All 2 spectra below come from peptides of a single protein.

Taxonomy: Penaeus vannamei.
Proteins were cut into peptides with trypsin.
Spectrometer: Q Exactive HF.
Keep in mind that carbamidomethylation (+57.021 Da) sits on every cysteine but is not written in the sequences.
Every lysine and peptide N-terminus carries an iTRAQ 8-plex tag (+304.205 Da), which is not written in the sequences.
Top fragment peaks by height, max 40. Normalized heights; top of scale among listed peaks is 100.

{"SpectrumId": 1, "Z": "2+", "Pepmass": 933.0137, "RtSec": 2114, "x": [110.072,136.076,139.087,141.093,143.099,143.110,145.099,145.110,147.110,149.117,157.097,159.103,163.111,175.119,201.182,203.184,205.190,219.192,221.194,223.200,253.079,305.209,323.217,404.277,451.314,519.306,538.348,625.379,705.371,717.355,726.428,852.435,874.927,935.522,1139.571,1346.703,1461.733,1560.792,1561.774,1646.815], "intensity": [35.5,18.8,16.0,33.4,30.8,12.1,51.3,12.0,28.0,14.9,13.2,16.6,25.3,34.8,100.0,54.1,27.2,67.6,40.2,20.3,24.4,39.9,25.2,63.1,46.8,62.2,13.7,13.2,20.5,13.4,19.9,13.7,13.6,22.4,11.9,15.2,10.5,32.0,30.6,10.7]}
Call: VDGEFTSVTSSK
Conf.: confident
Identified fragments:
| m/z | ion |
|---|---|
| 305.209 | tag ion |
| 404.277 | b1 |
| 451.314 | y1 |
| 519.306 | b2 |
| 538.348 | y2 |
| 625.379 | y3 |
| 705.371 | b4 |
| 726.428 | y4 |
| 852.435 | b5 |
| 1139.571 | b8 |
| 1346.703 | y10 |
| 1461.733 | y11 |

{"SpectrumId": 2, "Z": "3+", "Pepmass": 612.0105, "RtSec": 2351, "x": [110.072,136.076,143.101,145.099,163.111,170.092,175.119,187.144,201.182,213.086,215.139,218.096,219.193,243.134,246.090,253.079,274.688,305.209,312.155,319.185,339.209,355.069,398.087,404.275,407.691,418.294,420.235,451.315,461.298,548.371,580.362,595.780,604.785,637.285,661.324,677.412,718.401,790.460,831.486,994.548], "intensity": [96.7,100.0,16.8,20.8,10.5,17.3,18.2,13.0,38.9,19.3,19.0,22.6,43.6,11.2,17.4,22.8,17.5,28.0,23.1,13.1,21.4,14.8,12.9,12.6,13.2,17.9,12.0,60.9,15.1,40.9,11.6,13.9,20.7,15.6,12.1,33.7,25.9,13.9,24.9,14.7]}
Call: LQGDLYYPEK
Conf.: confident
Identified fragments:
| m/z | ion |
|---|---|
| 136.076 | immonium Y |
| 305.209 | tag ion |
| 339.209 | y3^2+ |
| 418.294 | b1 |
| 451.315 | y1 |
| 580.362 | y2 |
| 677.412 | y3 |
| 718.401 | b4 |
| 831.486 | b5 |
| 994.548 | b6 |

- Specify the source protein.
  Titin (C7M84_010820, A0A3R7NZ48).